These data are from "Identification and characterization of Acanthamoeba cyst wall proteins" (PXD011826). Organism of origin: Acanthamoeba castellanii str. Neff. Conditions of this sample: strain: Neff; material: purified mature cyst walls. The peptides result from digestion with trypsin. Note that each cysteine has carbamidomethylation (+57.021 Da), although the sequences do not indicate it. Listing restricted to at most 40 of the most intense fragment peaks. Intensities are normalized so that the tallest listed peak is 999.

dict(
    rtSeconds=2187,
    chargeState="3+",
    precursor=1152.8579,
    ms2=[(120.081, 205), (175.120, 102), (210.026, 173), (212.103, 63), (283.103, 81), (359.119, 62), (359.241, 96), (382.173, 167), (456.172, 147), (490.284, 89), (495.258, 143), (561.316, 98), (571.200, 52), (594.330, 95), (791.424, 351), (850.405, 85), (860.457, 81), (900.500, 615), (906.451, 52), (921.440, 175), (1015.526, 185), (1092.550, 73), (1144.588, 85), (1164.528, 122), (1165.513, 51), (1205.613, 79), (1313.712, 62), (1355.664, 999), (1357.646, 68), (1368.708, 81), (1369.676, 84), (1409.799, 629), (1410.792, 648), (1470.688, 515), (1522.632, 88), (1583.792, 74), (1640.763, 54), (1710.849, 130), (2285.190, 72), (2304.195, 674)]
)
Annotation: 175.12 (y1); 359.24 (y3); 490.28 (y4); 561.32 (y5); 900.50 (y8); 1015.53 (y9); 1355.66 (y12); 1470.69 (y13); 1583.79 (y14); 850.41 (b11); 921.44 (b12); 1164.53 (b15); 1522.63 (b19); 212.10 (internal PN); 359.12 (internal NED); 456.17 (internal DPNE); 120.08 (Imm-F)
Candidate peptides:
* APAPAGAEGGAAGGEGGEDFFGIDPNEDPELAMAIR [90%]
Elemental formula: C148H222N40O54S; Calculated monoisotopic mass: 3455.5576 Da; Precursor mass error: -1.7 ppm; Cleavages seen: 13 of 35; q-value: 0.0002; Taxon: Acanthamoeba castellanii; Observed mass: 3455.552 Da